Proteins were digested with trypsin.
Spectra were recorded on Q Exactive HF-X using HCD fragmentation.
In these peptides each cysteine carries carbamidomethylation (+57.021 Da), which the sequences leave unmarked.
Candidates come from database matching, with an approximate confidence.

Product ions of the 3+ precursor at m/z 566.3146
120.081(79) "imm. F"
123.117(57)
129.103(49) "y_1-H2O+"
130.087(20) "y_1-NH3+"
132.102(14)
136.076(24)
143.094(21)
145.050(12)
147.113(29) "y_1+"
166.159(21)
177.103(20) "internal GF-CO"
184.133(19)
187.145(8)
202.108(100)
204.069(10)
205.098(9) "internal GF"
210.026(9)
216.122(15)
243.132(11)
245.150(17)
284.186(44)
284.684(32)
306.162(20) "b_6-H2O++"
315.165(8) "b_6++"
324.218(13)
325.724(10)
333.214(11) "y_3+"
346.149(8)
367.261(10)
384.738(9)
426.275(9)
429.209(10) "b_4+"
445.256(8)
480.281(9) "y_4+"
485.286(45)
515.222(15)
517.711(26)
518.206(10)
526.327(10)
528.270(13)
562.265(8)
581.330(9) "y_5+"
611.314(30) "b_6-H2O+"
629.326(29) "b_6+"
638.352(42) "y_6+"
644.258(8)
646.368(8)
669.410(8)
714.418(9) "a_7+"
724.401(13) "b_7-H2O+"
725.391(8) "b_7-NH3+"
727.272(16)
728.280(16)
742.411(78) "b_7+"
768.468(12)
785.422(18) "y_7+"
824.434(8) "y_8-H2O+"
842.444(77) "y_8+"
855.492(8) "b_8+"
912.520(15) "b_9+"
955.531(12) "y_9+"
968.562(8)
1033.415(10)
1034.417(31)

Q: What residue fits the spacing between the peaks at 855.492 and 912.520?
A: The difference is 57.028, which corresponds to glycine (G), residue mass 57.021.

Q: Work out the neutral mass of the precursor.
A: Taking the proton mass 1.00728 off the m/z and then multiplying by 3 gives 1695.922 Da.

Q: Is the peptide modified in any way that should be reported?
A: Nope.

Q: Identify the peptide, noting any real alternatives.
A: {"KGDQVTLIGFGTFSVK": "99%"}

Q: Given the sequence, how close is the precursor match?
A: The calculated value is m/z 566.3138, and the resulting error is +1.4 ppm.